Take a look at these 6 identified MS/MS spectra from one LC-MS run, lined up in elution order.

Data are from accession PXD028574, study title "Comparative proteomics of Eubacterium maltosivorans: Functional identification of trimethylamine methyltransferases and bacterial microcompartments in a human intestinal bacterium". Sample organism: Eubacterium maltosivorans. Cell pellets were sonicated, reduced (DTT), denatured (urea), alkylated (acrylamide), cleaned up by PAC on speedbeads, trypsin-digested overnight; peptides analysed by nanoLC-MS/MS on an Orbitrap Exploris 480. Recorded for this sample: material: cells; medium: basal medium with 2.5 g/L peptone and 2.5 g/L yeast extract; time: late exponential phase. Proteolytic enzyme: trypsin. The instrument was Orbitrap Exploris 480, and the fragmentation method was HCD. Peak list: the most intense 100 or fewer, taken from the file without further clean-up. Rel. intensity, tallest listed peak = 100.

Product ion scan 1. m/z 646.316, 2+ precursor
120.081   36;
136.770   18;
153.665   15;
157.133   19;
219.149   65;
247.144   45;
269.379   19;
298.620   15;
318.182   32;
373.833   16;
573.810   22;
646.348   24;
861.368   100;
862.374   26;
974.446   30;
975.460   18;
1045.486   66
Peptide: FVAIGADNEEAR (probable)
Share of listed intensity explained: 71% | Backbone bonds with an ion: 3 of 11 | Protein: UDP-glucose 6-dehydrogenase (CPZ25_010915, A0A4V1GM26) | Organism: Eubacterium maltosivorans | Measured neutral mass: 1290.617 Da
Assigned peaks: 861.368 y8, 1045.486 y10, 219.149 a2, 247.144 b2, 120.081 imm(F), 318.182 b3, 974.446 y9, 862.374 y8 13C

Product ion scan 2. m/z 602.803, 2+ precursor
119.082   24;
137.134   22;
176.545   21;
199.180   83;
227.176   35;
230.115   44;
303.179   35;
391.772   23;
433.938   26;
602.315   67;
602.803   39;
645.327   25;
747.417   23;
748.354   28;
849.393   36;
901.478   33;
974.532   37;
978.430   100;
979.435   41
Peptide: ILETCNEIGGR (probable)
Share of listed intensity explained: 52% | Backbone bonds with an ion: 4 of 10 | Protein: Argininosuccinate synthase (argG, A0A4P9C4Q6) | Organism: Eubacterium maltosivorans | Measured neutral mass: 1203.591 Da
Assigned peaks: 978.430 y9, 199.180 a2, 979.435 y9 13C, 602.803 parent++, 849.393 y8, 227.176 b2, 748.354 y7, 645.327 y6

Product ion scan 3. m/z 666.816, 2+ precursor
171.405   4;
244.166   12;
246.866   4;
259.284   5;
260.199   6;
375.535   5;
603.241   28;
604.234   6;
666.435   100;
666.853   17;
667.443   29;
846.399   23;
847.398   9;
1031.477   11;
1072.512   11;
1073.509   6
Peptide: GMIGQPEGGFDPK (probable)
Share of listed intensity explained: 30% | Backbone bonds with an ion: 3 of 12 | Protein: Pyruvate carboxylase (CPZ25_016565, A0A4V1GMD1) | Organism: Eubacterium maltosivorans | Measured neutral mass: 1331.617 Da
Assigned peaks: 603.241 internal PEGGFD, 846.399 y8, 244.166 y2, 1031.477 y10, 847.398 y8 13C

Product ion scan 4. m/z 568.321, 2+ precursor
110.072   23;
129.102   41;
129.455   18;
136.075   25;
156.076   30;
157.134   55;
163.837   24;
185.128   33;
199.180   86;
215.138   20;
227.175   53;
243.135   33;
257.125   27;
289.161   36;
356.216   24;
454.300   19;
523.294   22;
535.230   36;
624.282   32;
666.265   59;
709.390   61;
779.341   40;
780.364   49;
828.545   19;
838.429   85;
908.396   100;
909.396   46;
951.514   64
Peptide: ALLESVAFGTK (probable)
Share of listed intensity explained: 31% | Backbone bonds with an ion: 3 of 10 | Protein: Carbohydrate kinase (CPZ25_000520, A0A4P9C3B0) | Organism: Eubacterium maltosivorans | Measured neutral mass: 1134.627 Da
Assigned peaks: 838.429 y8, 951.514 y9, 709.390 y7, 157.134 a2, 129.102 y1-H2O, 185.128 b2, 356.216 internal LLE

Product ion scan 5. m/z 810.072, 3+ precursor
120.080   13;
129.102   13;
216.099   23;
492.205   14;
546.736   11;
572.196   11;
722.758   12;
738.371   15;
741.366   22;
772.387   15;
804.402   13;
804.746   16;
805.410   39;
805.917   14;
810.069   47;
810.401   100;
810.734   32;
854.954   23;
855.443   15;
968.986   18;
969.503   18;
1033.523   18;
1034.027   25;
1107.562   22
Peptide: NTFEEVVKGYTLEQAKEEASR (probable)
Share of listed intensity explained: 78% | Backbone bonds with an ion: 6 of 20 | Protein: 4Fe-4S dicluster domain-containing protein (CPZ25_006590, A0A4P9C6H4) | Organism: Eubacterium maltosivorans | Measured neutral mass: 2427.194 Da
Assigned peaks: 810.401 parent+++ 13C, 810.069 parent+++, 805.410 y14++, 810.734 parent+++ 13C2, 1034.027 y18++ 13C, 216.099 b2, 854.954 y15++, 741.366 y13++, 968.986 y17++, 1033.523 y18++, 772.387 y7-H2O, 738.371 y19+++, 805.917 y14++ 13C, 492.205 b4, 120.080 imm(F), 804.402 parent-NH3+++

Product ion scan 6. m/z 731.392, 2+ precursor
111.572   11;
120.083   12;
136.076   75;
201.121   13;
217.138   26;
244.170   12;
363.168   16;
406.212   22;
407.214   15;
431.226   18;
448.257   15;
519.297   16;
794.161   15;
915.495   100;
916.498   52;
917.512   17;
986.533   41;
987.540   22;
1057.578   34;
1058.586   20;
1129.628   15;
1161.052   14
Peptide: LGYAAAPADIIAGMK (probable)
Share of listed intensity explained: 68% | Backbone bonds with an ion: 5 of 14 | Protein: Aminotransferase (CPZ25_008170, A0A4P9C7F4) | Organism: Eubacterium maltosivorans | Measured neutral mass: 1460.769 Da
Assigned peaks: 915.495 y9, 136.076 imm(Y), 916.498 y9 13C, 986.533 y10, 1057.578 y11, 406.212 y4, 987.540 y10 13C, 1058.586 y11 13C, 363.168 internal GYAA, 519.297 y5